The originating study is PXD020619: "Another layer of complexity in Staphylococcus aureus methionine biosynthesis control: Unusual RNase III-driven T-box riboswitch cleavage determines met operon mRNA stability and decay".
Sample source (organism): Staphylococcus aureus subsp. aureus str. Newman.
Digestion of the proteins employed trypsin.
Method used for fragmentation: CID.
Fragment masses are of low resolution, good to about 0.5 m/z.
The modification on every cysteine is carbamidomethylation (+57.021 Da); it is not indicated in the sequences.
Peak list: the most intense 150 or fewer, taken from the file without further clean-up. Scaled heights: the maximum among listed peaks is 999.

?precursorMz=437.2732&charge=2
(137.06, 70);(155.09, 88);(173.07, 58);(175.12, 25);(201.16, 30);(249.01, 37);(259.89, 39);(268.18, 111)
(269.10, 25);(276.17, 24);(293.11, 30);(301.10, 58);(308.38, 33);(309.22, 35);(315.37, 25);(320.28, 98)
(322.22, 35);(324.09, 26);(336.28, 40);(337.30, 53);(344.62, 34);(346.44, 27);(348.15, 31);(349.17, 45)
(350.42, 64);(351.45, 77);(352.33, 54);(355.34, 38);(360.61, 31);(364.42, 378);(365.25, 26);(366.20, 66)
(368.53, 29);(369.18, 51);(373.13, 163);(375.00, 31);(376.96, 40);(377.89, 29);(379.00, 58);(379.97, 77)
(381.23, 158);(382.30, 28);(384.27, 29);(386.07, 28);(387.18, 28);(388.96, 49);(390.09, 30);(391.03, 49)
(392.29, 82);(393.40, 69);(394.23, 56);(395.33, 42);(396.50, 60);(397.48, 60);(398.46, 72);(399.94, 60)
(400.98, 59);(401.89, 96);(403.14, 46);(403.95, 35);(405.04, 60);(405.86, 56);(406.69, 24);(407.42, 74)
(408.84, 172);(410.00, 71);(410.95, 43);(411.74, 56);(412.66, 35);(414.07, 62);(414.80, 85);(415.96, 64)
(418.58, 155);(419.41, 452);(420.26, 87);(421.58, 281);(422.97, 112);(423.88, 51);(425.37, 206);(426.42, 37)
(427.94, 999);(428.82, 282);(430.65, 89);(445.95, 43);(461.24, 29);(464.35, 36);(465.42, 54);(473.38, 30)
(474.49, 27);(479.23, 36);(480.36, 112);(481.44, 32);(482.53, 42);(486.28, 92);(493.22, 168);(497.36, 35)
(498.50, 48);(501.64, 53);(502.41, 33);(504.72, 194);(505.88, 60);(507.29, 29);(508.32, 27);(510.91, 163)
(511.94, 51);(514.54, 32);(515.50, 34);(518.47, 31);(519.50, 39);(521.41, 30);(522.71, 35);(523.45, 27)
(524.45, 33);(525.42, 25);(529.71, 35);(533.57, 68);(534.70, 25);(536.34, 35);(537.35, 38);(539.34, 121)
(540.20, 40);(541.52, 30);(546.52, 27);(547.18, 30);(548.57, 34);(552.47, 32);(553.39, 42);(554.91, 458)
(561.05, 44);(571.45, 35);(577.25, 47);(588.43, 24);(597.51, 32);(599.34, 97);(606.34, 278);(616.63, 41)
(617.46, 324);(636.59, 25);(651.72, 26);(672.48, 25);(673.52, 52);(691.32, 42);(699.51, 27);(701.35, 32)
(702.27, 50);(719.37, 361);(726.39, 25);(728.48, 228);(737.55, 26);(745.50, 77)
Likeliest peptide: GAQHVIIK(+8.01), probability 99%
Mods: a heavy SILAC label on K8
Intensity explained: 30%
Protein's organism: Staphylococcus aureus
Peak annotations: {"155.09": "y1", "268.18": "y2", "373.13": "y6 2+", "381.23": "y3", "382.30": "y3 isotope", "408.84": "y7 2+", "427.94": "precursor-H2O 2+", "480.36": "y4", "481.44": "y4 isotope", "493.22": "b5", "599.34": "y5-H2O", "606.34": "b6", "617.46": "y5", "701.35": "b7-H2O", "719.37": "b7", "728.48": "y6-NH3", "745.50": "y6"}